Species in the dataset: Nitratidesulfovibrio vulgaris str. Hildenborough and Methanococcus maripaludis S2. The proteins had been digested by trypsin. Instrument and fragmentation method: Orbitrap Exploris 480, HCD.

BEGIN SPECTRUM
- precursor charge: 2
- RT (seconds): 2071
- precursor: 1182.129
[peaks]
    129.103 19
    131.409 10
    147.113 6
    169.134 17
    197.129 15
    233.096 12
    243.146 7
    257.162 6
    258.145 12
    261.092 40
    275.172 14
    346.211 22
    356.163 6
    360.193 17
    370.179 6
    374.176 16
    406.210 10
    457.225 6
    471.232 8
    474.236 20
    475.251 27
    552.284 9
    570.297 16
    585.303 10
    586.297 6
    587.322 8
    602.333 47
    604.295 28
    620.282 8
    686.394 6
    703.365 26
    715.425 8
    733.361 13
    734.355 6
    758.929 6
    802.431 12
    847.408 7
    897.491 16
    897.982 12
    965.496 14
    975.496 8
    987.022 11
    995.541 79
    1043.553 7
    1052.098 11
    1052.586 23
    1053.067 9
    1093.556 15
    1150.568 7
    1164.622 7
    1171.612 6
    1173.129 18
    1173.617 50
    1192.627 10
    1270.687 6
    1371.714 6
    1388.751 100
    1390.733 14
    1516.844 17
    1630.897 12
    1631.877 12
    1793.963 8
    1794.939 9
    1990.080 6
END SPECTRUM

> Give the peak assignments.
147.11 (y1), 275.17 (y2), 346.21 (y3), 475.25 (y4), 604.30 (y5), 703.37 (y6), 802.43 (y7), 965.50 (y8), 1093.56 (y9), 1192.63 (y10), 1388.75 (y12), 1516.84 (y13), 758.93 (y13^2), 1630.90 (y14), 1793.96 (y15), 897.49 (y15^2), 1990.08 (y17), 995.54 (y17^2), 1052.10 (y18^2), 261.09 (b2), 374.18 (b3), 471.23 (b4), 570.30 (b5), 733.36 (b6), 847.41 (b7), 975.50 (b8), 1171.61 (b10), 1270.69 (b11), 129.10 (y1-18), 257.16 (y2-18), 258.15 (y2-17), 1371.71 (y12-17), 987.02 (y17-17^2), 356.16 (b3-18), 552.28 (b5-18), 233.10 (a2), 1173.13 (parent-18^2), 1173.62 (parent-17^2), 169.13 (int PV-28), 197.13 (int PV), 243.15 (int NK), 360.19 (int PVY), 406.21 (int YNK), 474.24 (int PVYN), 587.32 (int PVVQY), 602.33 (int PVYNK), 686.39 (int PVVQYV)

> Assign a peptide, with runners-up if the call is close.
EMLPVYNKPVVQYVVEEAQK (99%)